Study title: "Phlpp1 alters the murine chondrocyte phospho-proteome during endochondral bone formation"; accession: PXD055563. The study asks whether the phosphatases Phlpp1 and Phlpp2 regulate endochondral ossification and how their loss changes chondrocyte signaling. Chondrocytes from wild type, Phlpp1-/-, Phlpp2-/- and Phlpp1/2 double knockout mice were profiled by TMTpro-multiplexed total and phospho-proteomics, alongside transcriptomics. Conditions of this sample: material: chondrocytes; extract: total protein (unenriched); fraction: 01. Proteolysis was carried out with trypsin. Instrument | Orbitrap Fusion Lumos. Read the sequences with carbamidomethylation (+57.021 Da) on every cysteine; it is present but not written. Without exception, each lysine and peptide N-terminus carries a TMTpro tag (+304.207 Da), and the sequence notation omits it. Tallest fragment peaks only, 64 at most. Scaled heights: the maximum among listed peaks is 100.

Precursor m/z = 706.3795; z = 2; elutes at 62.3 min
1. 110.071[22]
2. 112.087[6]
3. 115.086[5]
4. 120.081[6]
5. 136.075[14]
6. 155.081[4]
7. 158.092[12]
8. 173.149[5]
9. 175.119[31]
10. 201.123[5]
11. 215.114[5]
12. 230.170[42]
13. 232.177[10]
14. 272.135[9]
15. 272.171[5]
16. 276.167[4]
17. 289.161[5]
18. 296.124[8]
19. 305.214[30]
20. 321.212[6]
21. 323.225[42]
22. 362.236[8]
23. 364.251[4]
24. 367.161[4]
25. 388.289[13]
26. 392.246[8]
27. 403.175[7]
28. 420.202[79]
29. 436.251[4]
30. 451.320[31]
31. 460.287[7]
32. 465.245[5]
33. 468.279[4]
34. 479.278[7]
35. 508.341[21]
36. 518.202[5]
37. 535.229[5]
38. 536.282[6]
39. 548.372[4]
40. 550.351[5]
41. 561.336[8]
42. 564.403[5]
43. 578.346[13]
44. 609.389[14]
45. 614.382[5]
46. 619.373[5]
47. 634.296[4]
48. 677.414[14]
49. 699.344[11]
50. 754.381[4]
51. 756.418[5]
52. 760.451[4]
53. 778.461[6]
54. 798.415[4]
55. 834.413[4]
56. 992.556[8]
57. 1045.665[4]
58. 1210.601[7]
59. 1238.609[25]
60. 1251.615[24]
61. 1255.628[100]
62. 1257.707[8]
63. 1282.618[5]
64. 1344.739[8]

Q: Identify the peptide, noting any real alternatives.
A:
1. SSVVTVDMGGR, probability 0.99

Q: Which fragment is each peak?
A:
- 112.087: Imm-R-NH3
- 158.092: y1-NH3
- 175.119: y1
- 215.114: y2-NH3
- 272.135: y3-NH3
- 289.161: y3
- 305.214: whole tag
- 364.251: a1
- 392.246: b1
- 403.175: y4-NH3
- 420.202: y4
- 479.278: b2
- 518.202: y5-NH3
- 535.229: y5
- 550.351: a3
- 578.346: b3
- 634.296: y6
- 677.414: b4
- 760.451: b5-H2O
- 778.461: b5
- 834.413: y8
- 992.556: b7

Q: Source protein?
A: von Willebrand factor A domain-containing protein 8 (Vwa8, Q8CC88), residues 1496 to 1506.